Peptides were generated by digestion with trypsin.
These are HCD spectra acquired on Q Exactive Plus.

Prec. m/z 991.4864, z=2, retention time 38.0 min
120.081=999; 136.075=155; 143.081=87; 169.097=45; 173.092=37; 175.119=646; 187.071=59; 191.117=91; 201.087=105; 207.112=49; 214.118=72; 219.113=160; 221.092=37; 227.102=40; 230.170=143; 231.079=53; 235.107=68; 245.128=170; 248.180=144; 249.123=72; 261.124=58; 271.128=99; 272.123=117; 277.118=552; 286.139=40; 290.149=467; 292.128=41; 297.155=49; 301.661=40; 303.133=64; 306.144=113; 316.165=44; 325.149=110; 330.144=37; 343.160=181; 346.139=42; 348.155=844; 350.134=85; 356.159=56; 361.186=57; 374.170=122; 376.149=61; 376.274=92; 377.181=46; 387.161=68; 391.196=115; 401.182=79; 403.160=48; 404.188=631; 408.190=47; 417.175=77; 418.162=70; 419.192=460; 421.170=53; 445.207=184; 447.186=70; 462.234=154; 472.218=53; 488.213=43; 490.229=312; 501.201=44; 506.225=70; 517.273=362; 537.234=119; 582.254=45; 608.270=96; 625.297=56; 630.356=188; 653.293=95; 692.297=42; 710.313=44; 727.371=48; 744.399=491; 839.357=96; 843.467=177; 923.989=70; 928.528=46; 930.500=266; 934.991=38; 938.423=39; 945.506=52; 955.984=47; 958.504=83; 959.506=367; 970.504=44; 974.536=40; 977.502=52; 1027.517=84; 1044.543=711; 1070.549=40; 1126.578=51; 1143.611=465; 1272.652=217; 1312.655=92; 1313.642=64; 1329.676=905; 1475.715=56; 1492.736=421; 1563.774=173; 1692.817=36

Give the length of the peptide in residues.
Length: 18 residues.

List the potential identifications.
AAFEAYGEVNSVNLINDR
P(correct): 0.99

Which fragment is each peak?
{"120.081": "immonium F", "1329.676": "y_12", "348.155": "int AFE", "1044.543": "y_9", "175.119": "y_1", "404.188": "y_3", "277.118": "int FE", "744.399": "y_6", "290.149": "b_3", "1143.611": "y_10", "419.192": "b_4", "1492.736": "y_13", "517.273": "y_4", "490.229": "b_5", "930.500": "y_8", "1272.652": "y_11", "630.356": "y_5", "343.160": "int EVN", "843.467": "y_7", "1563.774": "y_14", "219.113": "int AF", "136.075": "immonium Y", "462.234": "a_5", "391.196": "a_4", "325.149": "int EVN-H2O", "201.087": "int EA", "839.357": "b_8", "653.293": "b_6", "1312.655": "y_12-NH3", "191.117": "int AF-CO", "143.081": "b_2", "350.134": "int YGE", "1027.517": "y_9-NH3", "401.182": "b_4-H2O", "214.118": "int VN", "249.123": "int FE-CO", "235.107": "int AY", "387.161": "y_3-NH3", "187.071": "int GE", "625.297": "a_6", "1475.715": "y_13-NH3", "421.170": "int EAYG", "472.218": "b_5-H2O", "1126.578": "y_10-NH3", "207.112": "int AY-CO", "727.371": "y_6-NH3", "710.313": "b_7", "692.297": "b_7-H2O", "292.128": "int AYG", "286.139": "int GEV", "938.423": "b_9", "173.092": "int EA-CO", "330.144": "int AFE-H2O", "221.092": "int YG", "1692.817": "b_16"}

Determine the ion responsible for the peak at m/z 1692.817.
You are looking at b_16 at m/z 1692.817, which corresponds to the first 16 residues (AAFEAYGEVNSVNLIN), charge 1+.

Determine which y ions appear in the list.
y1, y3, y4, y5, y6, y7, y8, y9, y10, y11, y12, y13 and y14.